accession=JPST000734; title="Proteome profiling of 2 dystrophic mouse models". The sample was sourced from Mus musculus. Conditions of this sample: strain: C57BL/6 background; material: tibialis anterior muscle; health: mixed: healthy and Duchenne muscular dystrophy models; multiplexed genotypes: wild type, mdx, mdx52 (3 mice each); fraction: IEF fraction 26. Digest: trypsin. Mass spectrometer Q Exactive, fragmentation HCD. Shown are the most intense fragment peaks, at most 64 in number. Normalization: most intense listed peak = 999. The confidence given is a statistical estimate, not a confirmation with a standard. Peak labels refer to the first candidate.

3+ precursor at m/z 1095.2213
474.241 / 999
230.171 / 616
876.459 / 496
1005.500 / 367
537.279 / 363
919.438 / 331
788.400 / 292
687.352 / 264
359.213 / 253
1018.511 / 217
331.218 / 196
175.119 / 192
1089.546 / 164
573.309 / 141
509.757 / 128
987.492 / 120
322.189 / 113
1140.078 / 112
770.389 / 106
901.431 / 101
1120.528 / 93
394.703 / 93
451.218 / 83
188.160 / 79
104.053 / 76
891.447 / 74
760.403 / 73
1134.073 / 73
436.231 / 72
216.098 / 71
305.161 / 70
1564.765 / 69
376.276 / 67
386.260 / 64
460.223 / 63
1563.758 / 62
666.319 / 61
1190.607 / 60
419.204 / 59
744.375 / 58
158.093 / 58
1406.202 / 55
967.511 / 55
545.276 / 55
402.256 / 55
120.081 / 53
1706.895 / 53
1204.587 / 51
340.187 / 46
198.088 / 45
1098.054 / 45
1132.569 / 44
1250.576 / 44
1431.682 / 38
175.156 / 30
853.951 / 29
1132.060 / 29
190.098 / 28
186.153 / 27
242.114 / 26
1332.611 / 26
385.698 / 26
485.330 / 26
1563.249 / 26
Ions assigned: 175.119: y(1), 322.189: y(2), 436.231: y(3), 537.279: y(4), 666.319: y(5), 876.459: y(7), 1005.500: y(8), 1120.528: y(9), 1706.895: y(12), 853.951: y(12) 2+, 967.511: y(14) 2+, 1098.054: y(16) 2+, 359.213: b(1), 474.241: b(2), 573.309: b(3), 687.352: b(4), 788.400: b(5), 919.438: b(6), 1018.511: b(7), 1089.546: b(8), 1140.078: b(16) 2+, 1204.587: b(17) 2+, 158.093: y(1)-NH3, 305.161: y(2)-NH3, 419.204: y(3)-NH3, 987.492: y(8)-H2O, 770.389: b(5)-H2O, 901.431: b(6)-H2O, 1332.611: b(10)-H2O, 1431.682: b(11)-H2O, 331.218: a(1), 760.403: a(5), 891.447: a(6), 198.088: NT-H2O internal, 216.098: NT internal, 340.187: EPL internal, 104.053: immonium M, 120.081: immonium F, 230.171: intact tag
Candidates, best first:
1) [TMT6plex]-EDVNTMVAC[Carbamidomethyl]TVQTQK[TMT6plex]DEPLETNFR: 99%
Mods: a TMT 6/10/11-plex tag on the N-terminus, carbamidomethylation on C9 and a TMT 6/10/11-plex tag on K15
Elemental formula: C133[13C]8H229N35[15N]2O48S2
Theoretical neutral mass: 3282.6266 Da
Precursor error: +4.7 ppm
Intensity explained: 83%
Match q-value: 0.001
Protein: LIM and calponin homology domains 1 (Limch1, A0A571BG24)
Position in protein: 506-529
Species: Mus musculus
Observed mass: 3282.642 Da